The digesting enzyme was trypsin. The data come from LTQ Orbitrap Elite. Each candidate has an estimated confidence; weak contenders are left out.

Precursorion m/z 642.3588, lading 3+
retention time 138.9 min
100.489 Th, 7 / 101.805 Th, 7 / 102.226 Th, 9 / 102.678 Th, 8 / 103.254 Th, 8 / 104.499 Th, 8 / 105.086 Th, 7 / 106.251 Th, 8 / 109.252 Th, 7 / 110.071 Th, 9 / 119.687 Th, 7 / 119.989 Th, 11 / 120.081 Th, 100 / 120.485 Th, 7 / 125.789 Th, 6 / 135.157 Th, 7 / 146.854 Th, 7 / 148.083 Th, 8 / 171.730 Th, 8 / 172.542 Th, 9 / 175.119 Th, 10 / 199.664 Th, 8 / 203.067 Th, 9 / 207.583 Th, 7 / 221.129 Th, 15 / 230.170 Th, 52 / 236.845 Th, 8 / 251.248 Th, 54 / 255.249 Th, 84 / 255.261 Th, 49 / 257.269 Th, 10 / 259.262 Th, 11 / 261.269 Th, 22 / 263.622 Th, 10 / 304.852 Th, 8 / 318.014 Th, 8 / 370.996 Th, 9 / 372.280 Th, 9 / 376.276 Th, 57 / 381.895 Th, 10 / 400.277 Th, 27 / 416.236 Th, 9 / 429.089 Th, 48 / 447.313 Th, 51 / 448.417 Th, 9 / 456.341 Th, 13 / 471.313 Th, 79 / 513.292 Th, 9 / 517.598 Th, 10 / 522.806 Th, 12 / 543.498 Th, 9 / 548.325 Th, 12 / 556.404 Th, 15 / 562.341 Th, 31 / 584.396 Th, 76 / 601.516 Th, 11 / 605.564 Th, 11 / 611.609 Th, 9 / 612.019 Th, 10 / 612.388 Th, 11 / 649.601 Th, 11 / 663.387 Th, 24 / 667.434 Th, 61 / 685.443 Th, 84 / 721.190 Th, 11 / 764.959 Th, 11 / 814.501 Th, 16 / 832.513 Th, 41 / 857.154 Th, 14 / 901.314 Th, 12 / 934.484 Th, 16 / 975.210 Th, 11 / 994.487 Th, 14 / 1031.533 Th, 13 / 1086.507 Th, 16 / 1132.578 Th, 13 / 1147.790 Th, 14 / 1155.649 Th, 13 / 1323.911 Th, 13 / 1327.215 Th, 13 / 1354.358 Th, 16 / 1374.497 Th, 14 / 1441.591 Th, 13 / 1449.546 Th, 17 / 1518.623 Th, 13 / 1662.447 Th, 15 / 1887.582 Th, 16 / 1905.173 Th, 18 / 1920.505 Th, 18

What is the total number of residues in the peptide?
14 residues in total.

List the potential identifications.
[TMT6plex]-GLAITFVSDETDAK[TMT6plex] (almost certain, 99%)

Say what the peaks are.
120.081 imm(F) | 230.170 intact tag | 372.280 a2 | 376.276 y1 | 400.277 b2 | 447.313 y2 | 471.313 b3 | 556.404 a4 | 562.341 y3 | 584.396 b4 | 663.387 y4 | 667.434 b5-H2O | 685.443 b5 | 814.501 b6-H2O | 832.513 b6 | 994.487 y7

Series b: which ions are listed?
b2, b3, b4, b5 and b6.

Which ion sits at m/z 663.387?
The ion at m/z 663.387 is y4, corresponding to the last 4 residues (TDAK), charge 1+.